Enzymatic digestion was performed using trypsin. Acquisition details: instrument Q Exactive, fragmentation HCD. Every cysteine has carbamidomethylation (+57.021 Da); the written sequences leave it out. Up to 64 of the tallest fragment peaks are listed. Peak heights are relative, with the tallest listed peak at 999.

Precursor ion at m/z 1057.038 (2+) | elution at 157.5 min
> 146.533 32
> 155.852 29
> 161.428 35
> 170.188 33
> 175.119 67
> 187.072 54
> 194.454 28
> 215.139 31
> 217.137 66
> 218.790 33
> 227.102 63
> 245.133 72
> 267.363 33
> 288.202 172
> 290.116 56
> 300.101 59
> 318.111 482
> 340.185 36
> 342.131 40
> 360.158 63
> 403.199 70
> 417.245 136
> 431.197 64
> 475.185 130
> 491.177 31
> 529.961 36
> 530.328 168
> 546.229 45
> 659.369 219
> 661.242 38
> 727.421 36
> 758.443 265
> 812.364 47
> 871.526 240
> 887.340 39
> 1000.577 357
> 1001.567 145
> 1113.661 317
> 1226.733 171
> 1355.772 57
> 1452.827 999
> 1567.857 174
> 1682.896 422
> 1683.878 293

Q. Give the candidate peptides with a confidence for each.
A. ADMIDDPELLELVELELR - 99%

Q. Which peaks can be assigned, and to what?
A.
175.119 y1
187.072 b2
217.137 internal-MI-CO
227.102 internal-PE
245.133 internal-MI
288.202 y2
290.116 a3
300.101 b3-H2O
318.111 b3
340.185 internal-PEL
342.131 internal-DPE
360.158 internal-DMI
403.199 a4
417.245 y3
431.197 b4
475.185 internal-DMID
530.328 y4
546.229 b5
659.369 y5
661.242 b6
758.443 y6
871.526 y7
887.340 b8
1000.577 y8
1113.661 y9
1226.733 y10
1355.772 y11
1452.827 y12
1567.857 y13
1682.896 y14

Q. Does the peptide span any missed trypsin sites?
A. Count: 0.

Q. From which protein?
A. Elongation factor Tu (NEMVEDRAFT_v1g229673, A7S8T2), residues 146 to 163.

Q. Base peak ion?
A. The peak at m/z 1452.827 belongs to y12, i.e. the last 12 residues (PELLELVELELR), charge 1+.